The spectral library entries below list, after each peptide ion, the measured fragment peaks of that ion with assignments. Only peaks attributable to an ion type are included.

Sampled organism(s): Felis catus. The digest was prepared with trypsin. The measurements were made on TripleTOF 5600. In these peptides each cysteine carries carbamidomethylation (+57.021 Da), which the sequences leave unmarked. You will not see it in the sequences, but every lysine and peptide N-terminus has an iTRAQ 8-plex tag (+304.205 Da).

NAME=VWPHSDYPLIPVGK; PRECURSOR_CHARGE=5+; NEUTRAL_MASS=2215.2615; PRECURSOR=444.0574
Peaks
m/z:110.073; y:366; assignment:Imm-H
m/z:136.077; y:171; assignment:Imm-Y
m/z:305.213; y:388; assignment:cleaved tag
m/z:376.285; y:139; assignment:a1
m/z:404.276; y:1000; assignment:b1
m/z:451.320; y:182; assignment:y1
m/z:504.773; y:117; assignment:b6-H2O^2
m/z:508.340; y:505; assignment:y2
m/z:562.374; y:117; assignment:a2
m/z:590.360; y:527; assignment:b2
m/z:590.384; y:161; assignment:y3-NH3
m/z:607.420; y:128; assignment:y3
m/z:659.412; y:85; assignment:a3
m/z:824.472; y:223; assignment:b4
m/z:1026.536; y:601; assignment:b6
m/z:1189.586; y:298; assignment:b7
m/z:1286.657; y:99; assignment:b8
Confidence in the match: 0.99

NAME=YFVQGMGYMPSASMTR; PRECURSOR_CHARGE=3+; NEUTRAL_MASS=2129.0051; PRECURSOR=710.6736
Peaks
m/z:104.052; y:62; assignment:Imm-M
m/z:136.075; y:375; assignment:Imm-Y
m/z:157.098; y:38; assignment:internal PS-CO
m/z:158.091; y:50; assignment:y1-NH3
m/z:175.118; y:130; assignment:y1
m/z:185.092; y:55; assignment:internal PS
m/z:186.089; y:42; assignment:internal QG
m/z:259.139; y:58; assignment:y2-NH3
m/z:305.213; y:115; assignment:cleaved tag
m/z:440.282; y:156; assignment:a1
m/z:468.275; y:485; assignment:b1
m/z:494.240; y:70; assignment:y4
m/z:565.266; y:59; assignment:y5
m/z:587.344; y:132; assignment:a2
m/z:615.340; y:679; assignment:b2
m/z:652.310; y:210; assignment:y6
m/z:686.417; y:78; assignment:a3
m/z:714.424; y:223; assignment:b3
m/z:731.352; y:58; assignment:y7-H2O
m/z:732.325; y:49; assignment:y7-NH3
m/z:749.362; y:1000; assignment:y7
m/z:842.472; y:150; assignment:b4
m/z:880.401; y:100; assignment:y8
m/z:899.499; y:277; assignment:b5
m/z:1030.543; y:61; assignment:b6
m/z:1043.476; y:58; assignment:y9
m/z:1087.545; y:129; assignment:b7
m/z:1100.493; y:103; assignment:y10
m/z:1288.571; y:48; assignment:y12
Confidence in the match: 0.99

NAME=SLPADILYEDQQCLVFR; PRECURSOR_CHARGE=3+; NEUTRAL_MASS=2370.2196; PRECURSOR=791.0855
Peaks
m/z:136.077; y:489; assignment:Imm-Y
m/z:158.089; y:140; assignment:y1-NH3
m/z:175.119; y:285; assignment:y1
m/z:284.125; y:325; assignment:internal PAD
m/z:305.211; y:259; assignment:cleaved tag
m/z:322.188; y:233; assignment:y2
m/z:392.249; y:237; assignment:b1
m/z:477.329; y:132; assignment:a2
m/z:505.329; y:371; assignment:b2
m/z:788.454; y:1000; assignment:b5
m/z:1014.620; y:366; assignment:b7
m/z:1065.513; y:355; assignment:y8
m/z:1194.579; y:215; assignment:y9
m/z:1357.611; y:129; assignment:y10
Confidence in the match: 0.99

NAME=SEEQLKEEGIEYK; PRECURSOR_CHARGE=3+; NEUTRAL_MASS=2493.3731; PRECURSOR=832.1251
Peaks
m/z:305.210; y:660; assignment:cleaved tag
m/z:364.247; y:165; assignment:a1
m/z:392.240; y:386; assignment:b1
m/z:434.292; y:165; assignment:y1-NH3
m/z:451.313; y:769; assignment:y1
m/z:493.290; y:360; assignment:a2
m/z:503.272; y:345; assignment:b2-H2O
m/z:521.285; y:524; assignment:b2
m/z:614.378; y:605; assignment:y2
m/z:622.338; y:180; assignment:a3
m/z:650.327; y:454; assignment:b3
m/z:662.388; y:276; assignment:b6^2
m/z:743.427; y:784; assignment:y3
m/z:778.378; y:1000; assignment:b4
m/z:791.436; y:345; assignment:b8^2
m/z:819.930; y:240; assignment:b9^2
m/z:856.518; y:220; assignment:y4
m/z:876.487; y:290; assignment:b10^2
m/z:913.547; y:250; assignment:y5
m/z:940.999; y:330; assignment:b11^2
m/z:1024.545; y:236; assignment:y6-H2O
m/z:1042.572; y:330; assignment:y6
m/z:1171.611; y:509; assignment:y7
Confidence in the match: 0.99